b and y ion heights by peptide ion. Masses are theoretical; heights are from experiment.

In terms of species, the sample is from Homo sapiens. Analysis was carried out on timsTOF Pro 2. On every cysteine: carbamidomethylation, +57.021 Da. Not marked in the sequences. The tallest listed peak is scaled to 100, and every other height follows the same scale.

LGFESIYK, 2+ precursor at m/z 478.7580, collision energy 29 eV
843.4247 / 100 [y7],
318.1812 / 90 [b3],
510.2922 / 72 [y4],
786.4033 / 69 [y6],
310.1761 / 66 [y2],
639.3348 / 64 [y5],
534.2559 / 51 [b5],
423.2602 / 37 [y3]

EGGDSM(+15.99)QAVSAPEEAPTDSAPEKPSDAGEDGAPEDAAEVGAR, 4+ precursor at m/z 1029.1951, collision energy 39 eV
1014.4850 / 100 [y10],
507.7462 / 87 [y10^2+],
721.2457 / 63 [b7],
907.3954 / 58 [y19^2+],
629.2889 / 56 [y13^2+],
303.1775 / 52 [y3],
402.2459 / 51 [y4],
1142.5437 / 49 [y12],
673.3628 / 48 [y7],
891.3513 / 47 [b9],
602.3256 / 45 [y6],
1550.6440 / 42 [b32^2+],
1049.4204 / 40 [b11],
1084.4906 / 40 [y22^2+],
917.4323 / 40 [y9],
1320.0889 / 37 [y27^2+],
1163.5251 / 37 [y24^2+],
978.3833 / 35 [b10],
1085.5222 / 33 [y11],
1404.5583 / 31 [b14],
531.2885 / 29 [y5],
693.8102 / 20 [y14^2+],
1257.5706 / 16 [y13],
788.3897 / 13 [y8],
1572.6482 / 4 [b16]

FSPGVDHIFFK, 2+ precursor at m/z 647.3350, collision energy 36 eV
806.4196 / 100 [y6],
1059.5621 / 77 [y9],
294.1812 / 71 [y2],
441.2496 / 65 [y3],
691.3926 / 64 [y5],
554.3337 / 53 [y4],
235.1077 / 44 [b2],
853.4203 / 44 [b8],
962.5094 / 44 [y8],
488.2504 / 32 [b5],
905.4880 / 31 [y7],
1000.4887 / 23 [b9],
1147.5571 / 16 [b10]

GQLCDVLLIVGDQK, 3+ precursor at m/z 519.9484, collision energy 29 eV
299.1714 / 100 [b3],
659.3723 / 85 [y6],
772.4564 / 82 [y7],
447.2198 / 77 [y4],
546.2882 / 76 [y5],
673.2974 / 70 [b6],
686.8788 / 70 [y12^2+],
786.3815 / 69 [b7],
459.2020 / 67 [b4],
885.5404 / 40 [y8],
899.4655 / 36 [b8]

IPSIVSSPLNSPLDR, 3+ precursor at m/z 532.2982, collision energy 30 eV
701.3577 / 100 [y6],
500.2827 / 94 [y4],
684.3926 / 88 [b7],
911.4945 / 49 [y8],
298.1761 / 44 [b3],
781.4454 / 37 [b8],
741.4016 / 34 [y14^2+],
587.3148 / 31 [y5],
649.3591 / 31 [y12^2+],
1085.5586 / 31 [y10],
411.2602 / 30 [b4],
894.5295 / 29 [b9],
814.4418 / 27 [y7],
510.3286 / 26 [b5]

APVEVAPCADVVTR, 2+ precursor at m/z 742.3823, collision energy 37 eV
567.3137 / 100 [b6],
664.3665 / 83 [b7],
1216.5990 / 79 [y11],
496.2766 / 70 [b5],
474.3035 / 66 [y4],
397.2082 / 64 [b4],
268.1656 / 60 [b3],
1315.6675 / 60 [y12],
988.4880 / 56 [y9],
375.2350 / 54 [y3],
917.4509 / 52 [y8],
1010.4612 / 52 [b10],
1087.5564 / 35 [y10]